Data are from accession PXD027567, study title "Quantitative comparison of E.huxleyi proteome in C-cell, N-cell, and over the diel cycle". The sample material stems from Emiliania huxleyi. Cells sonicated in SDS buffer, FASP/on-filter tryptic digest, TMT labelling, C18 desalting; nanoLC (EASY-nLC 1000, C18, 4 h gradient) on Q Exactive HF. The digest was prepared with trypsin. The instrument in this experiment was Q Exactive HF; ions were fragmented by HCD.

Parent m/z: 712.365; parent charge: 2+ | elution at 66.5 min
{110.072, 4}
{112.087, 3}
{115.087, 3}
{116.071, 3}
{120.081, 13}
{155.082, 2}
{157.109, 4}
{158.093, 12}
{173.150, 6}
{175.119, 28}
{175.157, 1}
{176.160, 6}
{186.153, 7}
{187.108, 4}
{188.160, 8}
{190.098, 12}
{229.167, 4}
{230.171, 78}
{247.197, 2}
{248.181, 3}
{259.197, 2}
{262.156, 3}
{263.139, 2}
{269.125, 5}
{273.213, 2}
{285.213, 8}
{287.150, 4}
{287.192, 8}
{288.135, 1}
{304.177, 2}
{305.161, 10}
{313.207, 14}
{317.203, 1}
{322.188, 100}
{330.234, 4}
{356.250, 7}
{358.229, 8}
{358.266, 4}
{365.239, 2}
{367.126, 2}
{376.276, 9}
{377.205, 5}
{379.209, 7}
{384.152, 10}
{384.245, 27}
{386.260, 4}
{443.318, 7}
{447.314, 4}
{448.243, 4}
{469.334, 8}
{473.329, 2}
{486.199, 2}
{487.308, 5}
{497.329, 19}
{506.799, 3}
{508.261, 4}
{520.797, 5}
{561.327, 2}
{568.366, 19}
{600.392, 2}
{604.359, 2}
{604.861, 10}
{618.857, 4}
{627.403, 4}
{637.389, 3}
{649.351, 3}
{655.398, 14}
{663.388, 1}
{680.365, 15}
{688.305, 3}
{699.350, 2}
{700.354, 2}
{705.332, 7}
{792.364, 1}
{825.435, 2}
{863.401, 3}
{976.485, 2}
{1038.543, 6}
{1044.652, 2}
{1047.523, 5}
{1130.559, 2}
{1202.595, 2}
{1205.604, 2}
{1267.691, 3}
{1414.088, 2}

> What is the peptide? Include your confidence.
[TMT6plex]-M[Oxidation]AIASPGNDFR
Probability: 0.99
Close rivals: none found

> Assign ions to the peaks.
- 112.087: Imm-R-NH3
- 120.081: Imm-F
- 157.109: y1-H2O
- 158.093: y1-NH3
- 175.119: y1
- 230.171: whole tag
- 269.125: int(PGN)
- 304.177: y2-H2O
- 305.161: y2-NH3
- 322.188: y2
- 377.205: b1
- 384.152: int(PGND)
- 384.245: b2-CH4SO
- 448.243: b2
- 497.329: b3-CH4SO
- 561.327: b3
- 568.366: b4-CH4SO
- 655.398: b5-CH4SO
- 680.365: precursor-CH4SO^2
- 688.305: y6-NH3
- 705.332: y6
- 792.364: y7
- 863.401: y8
- 976.485: y9
- 1038.543: b9-CH4SO
- 1047.523: y10

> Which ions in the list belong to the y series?
y1, y2, y6, y7, y8, y9 and y10.

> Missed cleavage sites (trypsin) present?
No missed sites.